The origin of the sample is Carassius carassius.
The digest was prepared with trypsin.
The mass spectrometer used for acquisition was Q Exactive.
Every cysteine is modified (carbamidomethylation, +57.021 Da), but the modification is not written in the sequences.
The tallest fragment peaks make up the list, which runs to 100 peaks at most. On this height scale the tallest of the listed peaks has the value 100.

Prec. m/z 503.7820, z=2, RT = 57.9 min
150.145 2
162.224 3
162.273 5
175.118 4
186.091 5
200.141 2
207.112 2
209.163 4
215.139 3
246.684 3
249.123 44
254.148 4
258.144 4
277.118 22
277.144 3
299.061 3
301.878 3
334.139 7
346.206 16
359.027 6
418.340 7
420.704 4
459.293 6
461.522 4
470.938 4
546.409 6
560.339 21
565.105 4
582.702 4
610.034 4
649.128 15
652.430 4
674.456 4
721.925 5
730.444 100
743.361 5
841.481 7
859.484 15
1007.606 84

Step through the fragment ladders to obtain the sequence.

The neutral mass of the precursor (m/z 503.7820, 2+) is 1005.549 Da.

y series read C-terminus first; origin at water plus a proton (19.018):
y(n) 346.206: +327.188 = unidentified residues
y(n) 459.293: +113.087 = L/I
y(n) 560.339: +101.046 = T
y(n) 730.444: +170.105 = a gap, perhaps A + V, or G + L/I
y(n) 859.484: +129.040 = E
The whole peptide (MH+) lies 147.07 above the last y ion, matching F

For the b series, read from the N-terminus and start from a proton (1.007):
b2 277.118: +276.111 = a gap, perhaps E + F
b3 334.139: +57.021 = G

From b 334.139, y 560.339 and the neutral mass: 113.09 = L/I

That gives FEGLTL<327.188>; these steps do not settle the rest. I and L are not distinguished.

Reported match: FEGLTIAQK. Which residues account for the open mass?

327.188 Da is AQK, whose residues add up to 327.191.
Its calculated mass is 1005.549 Da, and the precursor gives 1005.549.

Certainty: almost certain
Labelled peaks: 215.139 (int LT) | 249.123 (a_2) | 258.144 (y_2-NH3) | 277.118 (b_2) | 334.139 (b_3) | 346.206 (y_3) | 459.293 (y_4) | 560.339 (y_5) | 730.444 (y_7) | 841.481 (y_8-H2O) | 859.484 (y_8)